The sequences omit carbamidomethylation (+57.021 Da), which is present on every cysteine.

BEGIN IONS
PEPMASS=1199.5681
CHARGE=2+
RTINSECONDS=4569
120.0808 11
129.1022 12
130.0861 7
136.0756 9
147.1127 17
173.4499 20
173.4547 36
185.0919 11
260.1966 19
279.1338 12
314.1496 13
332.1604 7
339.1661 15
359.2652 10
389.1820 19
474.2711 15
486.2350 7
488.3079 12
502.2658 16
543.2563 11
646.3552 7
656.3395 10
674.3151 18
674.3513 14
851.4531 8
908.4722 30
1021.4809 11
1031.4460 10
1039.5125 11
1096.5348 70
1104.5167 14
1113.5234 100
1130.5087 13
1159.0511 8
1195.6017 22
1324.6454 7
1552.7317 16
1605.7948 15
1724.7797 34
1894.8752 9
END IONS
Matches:
  TAPSFGIGDGGNEVGMGSFEEVLK (prob. 0.99)
PTMs: none
Mass error: +2.4 ppm
Matched intensity: 78%
Backbone bonds with an ion: 15 of 23
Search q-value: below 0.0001
Organism: Sulfurospirillum multivorans
Marked peaks:
120.0808 imm(F)
129.1022 y1-H2O
130.0861 y1-NH3
147.1127 y1
185.0919 PS internal
260.1966 y2
314.1496 PSF-H2O internal
332.1604 PSF internal
339.1661 b4-H2O
359.2652 y3
389.1820 PSFG internal
486.2350 b5-H2O
488.3079 y4
502.2658 PSFGI internal
543.2563 b6-H2O
646.3552 a7
656.3395 b7-H2O
674.3513 b7
851.4531 y7
908.4722 y8
1021.4809 y20++
1039.5125 y9
1096.5348 y10
1104.5167 y22-H2O++
1113.5234 y22++
1195.6017 y11
1324.6454 y12
1552.7317 y15
1724.7797 y17
1894.8752 y19

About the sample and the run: Species in the dataset: Sulfurospirillum multivorans and Sulfurospirillum cavolei NBRC 109482. Cleavage enzyme: trypsin. The mass spectrometer used was Orbitrap Fusion, with HCD as the fragmentation method.